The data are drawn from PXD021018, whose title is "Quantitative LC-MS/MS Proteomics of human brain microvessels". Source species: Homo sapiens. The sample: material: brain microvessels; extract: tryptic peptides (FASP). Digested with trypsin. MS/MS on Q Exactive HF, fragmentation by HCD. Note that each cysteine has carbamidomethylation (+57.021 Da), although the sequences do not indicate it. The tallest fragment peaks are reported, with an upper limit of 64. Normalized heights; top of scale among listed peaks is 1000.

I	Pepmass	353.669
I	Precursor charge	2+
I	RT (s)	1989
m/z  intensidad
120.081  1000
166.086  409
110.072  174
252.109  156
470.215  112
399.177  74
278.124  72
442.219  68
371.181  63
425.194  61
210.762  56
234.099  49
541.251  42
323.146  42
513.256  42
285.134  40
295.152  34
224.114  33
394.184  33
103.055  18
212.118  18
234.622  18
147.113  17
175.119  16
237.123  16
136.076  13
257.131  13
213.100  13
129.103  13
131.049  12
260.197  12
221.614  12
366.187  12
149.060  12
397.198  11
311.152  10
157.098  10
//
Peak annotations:
110.07 → imm. H
120.08 → imm. F
166.09 → y1
224.11 → a3
234.10 → b3-18
237.12 → y2
252.11 → b3
285.13 → internal HF
371.18 → a4
399.18 → b4
442.22 → a5
470.22 → b5
513.26 → a6
541.25 → b6
First choice: GGHFAAF
Match confidence: 0.90
Other possibilities: none
Molecular formula: C34H43N9O8
Share of listed intensity explained: 81%
Source protein: Epoxide hydrolase 1 (EPHX1, P07099)
Protein positions: 429-435
Cleavage: one end was not made by the enzyme
Order not fixed by the main ion series: G1-H3